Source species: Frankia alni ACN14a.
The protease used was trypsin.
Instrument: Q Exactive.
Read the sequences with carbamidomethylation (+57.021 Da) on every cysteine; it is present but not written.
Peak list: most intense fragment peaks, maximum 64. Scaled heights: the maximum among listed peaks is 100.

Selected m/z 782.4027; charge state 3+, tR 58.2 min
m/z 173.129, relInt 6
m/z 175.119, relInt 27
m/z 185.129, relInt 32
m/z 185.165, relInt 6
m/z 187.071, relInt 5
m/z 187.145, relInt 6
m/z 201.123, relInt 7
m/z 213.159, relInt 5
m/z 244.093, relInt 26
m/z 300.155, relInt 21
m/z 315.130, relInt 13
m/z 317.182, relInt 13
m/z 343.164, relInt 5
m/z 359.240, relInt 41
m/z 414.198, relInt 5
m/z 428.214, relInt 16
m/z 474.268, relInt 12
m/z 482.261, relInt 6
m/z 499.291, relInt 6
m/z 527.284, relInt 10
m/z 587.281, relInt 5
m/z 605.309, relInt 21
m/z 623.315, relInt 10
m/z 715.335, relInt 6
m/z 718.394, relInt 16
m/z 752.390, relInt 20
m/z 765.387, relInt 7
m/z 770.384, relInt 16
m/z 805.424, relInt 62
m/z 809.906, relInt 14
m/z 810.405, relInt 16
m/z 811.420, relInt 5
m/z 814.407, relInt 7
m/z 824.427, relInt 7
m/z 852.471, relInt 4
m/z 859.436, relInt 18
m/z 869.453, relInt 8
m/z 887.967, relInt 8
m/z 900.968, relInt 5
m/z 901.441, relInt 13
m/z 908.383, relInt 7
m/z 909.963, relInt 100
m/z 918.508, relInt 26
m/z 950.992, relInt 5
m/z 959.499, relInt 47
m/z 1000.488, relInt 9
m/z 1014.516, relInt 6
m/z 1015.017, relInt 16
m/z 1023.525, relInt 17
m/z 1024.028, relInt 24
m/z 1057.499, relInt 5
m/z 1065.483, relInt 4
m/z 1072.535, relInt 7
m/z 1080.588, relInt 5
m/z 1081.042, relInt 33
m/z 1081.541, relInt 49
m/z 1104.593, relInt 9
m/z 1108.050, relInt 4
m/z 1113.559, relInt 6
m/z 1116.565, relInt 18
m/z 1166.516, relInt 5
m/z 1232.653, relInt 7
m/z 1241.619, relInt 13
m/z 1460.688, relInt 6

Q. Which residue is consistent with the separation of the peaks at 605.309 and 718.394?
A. The peaks are 113.085 apart, matching leucine or isoleucine (L/I) with residue mass 113.084.

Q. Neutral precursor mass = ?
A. By the relation M = (m/z − 1.00728) × 3, M is 2344.186 Da.

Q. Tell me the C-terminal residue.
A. Residue: arginine (R).

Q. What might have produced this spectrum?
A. LADQVTVDRDQWLSLMDALR
Estimated confidence: high, 99%
Not ruled out: n/a

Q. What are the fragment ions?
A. y1 (175.119), y3 (359.240), y4 (474.268), y5 (605.309), y6 (718.394), y7 (805.424), y8 (918.508), y9 (1104.593), y10 (1232.653), y12²⁺ (752.390), y13²⁺ (809.906), y14²⁺ (859.436), y15²⁺ (909.963), y16²⁺ (959.499), y17²⁺ (1023.525), y18²⁺ (1081.042), y19²⁺ (1116.565), b2 (185.129), b3 (300.155), b4 (428.214), b5 (527.284), b10 (1113.559), b11 (1241.619), b14²⁺ (814.407), y16-NH3²⁺ (950.992), y17-H2O²⁺ (1014.516), y17-NH3²⁺ (1015.017), y18-NH3²⁺ (1072.535), y19-NH3²⁺ (1108.050), a5 (499.291), internal VT-CO (173.129), internal AD (187.071), internal VT (201.123), internal DQ (244.093), internal ADQ (315.130), internal DQV (343.164), internal ADQV (414.198), y13²⁺ iso1 (810.405), y17²⁺ iso1 (1024.028), y18²⁺ iso1 (1081.541)